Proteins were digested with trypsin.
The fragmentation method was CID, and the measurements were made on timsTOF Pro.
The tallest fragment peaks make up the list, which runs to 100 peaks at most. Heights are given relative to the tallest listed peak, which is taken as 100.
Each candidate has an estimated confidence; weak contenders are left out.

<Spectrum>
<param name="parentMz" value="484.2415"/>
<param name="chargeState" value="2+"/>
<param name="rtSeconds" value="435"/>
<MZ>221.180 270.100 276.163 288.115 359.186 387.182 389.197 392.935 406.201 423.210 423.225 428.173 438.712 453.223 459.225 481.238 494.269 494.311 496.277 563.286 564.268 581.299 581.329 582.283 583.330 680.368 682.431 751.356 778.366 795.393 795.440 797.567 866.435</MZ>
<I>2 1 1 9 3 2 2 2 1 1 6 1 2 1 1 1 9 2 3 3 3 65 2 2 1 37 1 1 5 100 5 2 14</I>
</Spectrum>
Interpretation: TADVSAFTR
Confidence in the match: 99%
Other possibilities: none
Modifications: none | Elemental formula: C41H66N12O15 | Precursor error: -8.9 ppm | Backbone bonds with an ion: 7 of 8 | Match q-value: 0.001 | Observed mass: 966.468 Da
Peak identities: y2 at 276.163, y3 at 423.225, y4 at 494.269, y5 at 581.299, y6 at 680.368, y7 at 795.393, y8 at 866.435, b3 at 288.115, b4 at 387.182, y3-NH3 at 406.201, y5-H2O at 563.286, y5-NH3 at 564.268, y7-NH3 at 778.366, y7-H2O++ at 389.197